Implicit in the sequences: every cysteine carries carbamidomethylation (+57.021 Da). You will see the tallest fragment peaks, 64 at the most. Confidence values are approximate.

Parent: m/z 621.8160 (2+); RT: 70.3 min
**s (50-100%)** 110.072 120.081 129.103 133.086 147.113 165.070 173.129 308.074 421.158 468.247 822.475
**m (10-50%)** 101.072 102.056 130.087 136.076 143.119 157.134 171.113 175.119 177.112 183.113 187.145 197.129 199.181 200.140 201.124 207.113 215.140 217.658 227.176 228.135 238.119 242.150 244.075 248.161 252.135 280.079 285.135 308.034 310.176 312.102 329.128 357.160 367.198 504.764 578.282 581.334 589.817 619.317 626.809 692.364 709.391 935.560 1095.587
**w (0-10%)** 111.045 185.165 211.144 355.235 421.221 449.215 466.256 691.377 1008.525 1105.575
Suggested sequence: M(+15.99)CLLQITGYK
ID confidence: almost certain
Other candidates: nothing close
PTMs: oxidation on M1
Elemental formula: C54H91N13O16S2
Theoretical neutral mass: 1241.6148 Da
Bond coverage: 9 of 9
Observed mass: 1241.617 Da
Assigned peaks: 101.072 -> Imm-Q, 129.103 -> y1-H2O, 130.087 -> y1-NH3, 136.076 -> Imm-Y, 147.113 -> y1, 244.075 -> b2-CH4SO, 280.079 -> a2, 308.074 -> b2, 310.176 -> y2, 355.235 -> internal-LLQ, 357.160 -> b3-CH4SO, 367.198 -> y3, 421.158 -> b3, 468.247 -> y4, 581.334 -> y5, 589.817 -> parent-CH4SO++, 691.377 -> y6-H2O, 692.364 -> y6-NH3, 709.391 -> y6, 822.475 -> y7, 935.560 -> y8, 1095.587 -> y9

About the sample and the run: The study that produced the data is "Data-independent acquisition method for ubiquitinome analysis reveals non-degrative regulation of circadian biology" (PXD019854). The material is from Homo sapiens. Experimental condition: strain: U2OS; material: cells; treatment: MG132 (proteasome inhibitor); dose: 10 µM; time: 4 h; medium: DMEM with 10% fetal bovine serum; extract: diGly (K-ε-GG) antibody enrichment; fraction: pool P1. The peptides result from digestion with trypsin. MS/MS on Q Exactive, fragmentation by HCD.